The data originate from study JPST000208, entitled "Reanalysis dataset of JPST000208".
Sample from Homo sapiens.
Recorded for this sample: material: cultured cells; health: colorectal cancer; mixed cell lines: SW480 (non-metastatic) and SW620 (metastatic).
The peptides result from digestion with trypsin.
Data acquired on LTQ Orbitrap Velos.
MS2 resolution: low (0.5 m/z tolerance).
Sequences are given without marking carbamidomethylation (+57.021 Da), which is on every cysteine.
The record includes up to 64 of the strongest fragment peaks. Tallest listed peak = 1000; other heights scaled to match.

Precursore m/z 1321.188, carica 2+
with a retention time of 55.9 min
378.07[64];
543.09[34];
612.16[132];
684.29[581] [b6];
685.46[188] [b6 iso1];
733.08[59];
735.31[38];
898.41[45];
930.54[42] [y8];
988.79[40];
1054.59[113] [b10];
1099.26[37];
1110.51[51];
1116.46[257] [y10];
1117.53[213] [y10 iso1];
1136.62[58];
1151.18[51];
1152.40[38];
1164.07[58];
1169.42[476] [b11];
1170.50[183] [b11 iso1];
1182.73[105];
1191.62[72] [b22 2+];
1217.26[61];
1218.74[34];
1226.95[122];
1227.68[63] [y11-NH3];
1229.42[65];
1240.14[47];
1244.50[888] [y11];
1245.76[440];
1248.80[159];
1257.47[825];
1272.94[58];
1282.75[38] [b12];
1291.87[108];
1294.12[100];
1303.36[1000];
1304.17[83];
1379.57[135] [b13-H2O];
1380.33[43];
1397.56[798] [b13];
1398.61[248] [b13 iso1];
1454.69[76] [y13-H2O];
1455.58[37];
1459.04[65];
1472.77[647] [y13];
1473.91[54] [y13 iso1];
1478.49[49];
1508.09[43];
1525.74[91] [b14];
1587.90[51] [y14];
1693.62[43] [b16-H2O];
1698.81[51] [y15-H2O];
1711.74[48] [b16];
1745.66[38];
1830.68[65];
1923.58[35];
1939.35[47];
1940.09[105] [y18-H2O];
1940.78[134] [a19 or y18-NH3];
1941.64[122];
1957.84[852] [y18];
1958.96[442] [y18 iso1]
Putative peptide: ARPFPDGLAEDIDKGEVSARQELK
Conf.: 90%
Modified residues: none; Elemental formula: C114H185N33O39; Protein: Elongation factor 2 (EEF2, P13639); Location: 606-629; Organism: Homo sapiens; Measured neutral mass: 2640.361 Da; Order taken from the database: A1-D6, G7-E10, G15-E16, V17-E22, L23-K24